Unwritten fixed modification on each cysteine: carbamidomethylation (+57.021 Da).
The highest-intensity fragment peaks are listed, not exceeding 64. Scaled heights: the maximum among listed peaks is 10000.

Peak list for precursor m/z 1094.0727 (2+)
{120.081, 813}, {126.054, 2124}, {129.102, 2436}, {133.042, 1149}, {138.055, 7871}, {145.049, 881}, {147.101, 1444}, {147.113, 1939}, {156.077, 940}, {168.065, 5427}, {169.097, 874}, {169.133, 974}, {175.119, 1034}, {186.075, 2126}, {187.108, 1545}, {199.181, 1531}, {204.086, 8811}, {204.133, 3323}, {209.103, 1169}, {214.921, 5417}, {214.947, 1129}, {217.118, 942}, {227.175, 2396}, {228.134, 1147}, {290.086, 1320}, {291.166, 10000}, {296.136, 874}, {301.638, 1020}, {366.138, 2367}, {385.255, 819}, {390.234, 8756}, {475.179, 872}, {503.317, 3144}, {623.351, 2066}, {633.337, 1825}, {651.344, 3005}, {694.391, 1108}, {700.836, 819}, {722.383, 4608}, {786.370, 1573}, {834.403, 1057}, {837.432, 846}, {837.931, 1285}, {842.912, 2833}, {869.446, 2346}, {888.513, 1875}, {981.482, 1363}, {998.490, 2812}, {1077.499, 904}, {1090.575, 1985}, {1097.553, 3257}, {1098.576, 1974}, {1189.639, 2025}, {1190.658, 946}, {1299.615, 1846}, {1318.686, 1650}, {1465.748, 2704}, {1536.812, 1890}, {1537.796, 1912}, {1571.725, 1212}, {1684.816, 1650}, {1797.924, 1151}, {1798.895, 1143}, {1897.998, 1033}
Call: LLEASHAFEVSDTGNLIVSGK
Estimated confidence: 99%
Close rivals: none found
Formula: C96H155N25O33; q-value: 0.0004; Source protein: Fatty acid synthase (Fasn, P19096); Protein's organism: Mus musculus; Observed mass: 2186.131 Da; Order not fixed by the main ion series: E3-S5, S11-D12, G14-N15
Annotation:
147.113,y1+ +K
204.133,y2+ +G
291.166,y3+ +S
390.234,y4+ +V
503.317,y5+ +I
888.513,y9+
1090.575,y11+ +SD
1189.639,y12+ +V
1318.686,y13+ +E
1465.748,y14+ +F
837.432,y16++ +HA
227.175,b2+ +LL
651.344,b6+
722.383,b7+ +A
869.446,b8+ +F
998.490,b9+ +E
1097.553,b10+ +V
1299.615,b12+ +SD
700.836,b13++ +T
1571.725,b15+ +GN
786.370,b15++
1684.816,b16+ +L
842.912,b16++
129.102,y1-H2O+
187.108,y2-NH3+
633.337,b6-H2O+
834.403,b16-NH3++
199.181,a2+
623.351,a6+
694.391,a7+
209.103,internal-HA
228.134,internal-NL
296.136,internal-ASH
120.081,immonium F
837.931,y16++ isotope

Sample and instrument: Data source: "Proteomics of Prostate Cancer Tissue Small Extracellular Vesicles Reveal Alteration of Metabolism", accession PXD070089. Sample: Mus musculus. Recorded for this sample: material: prostate tissue small extracellular vesicles; extract: ultracentrifugation with iodixanol density cushion. Protein cleavage by trypsin. Acquired on Q Exactive HF with HCD.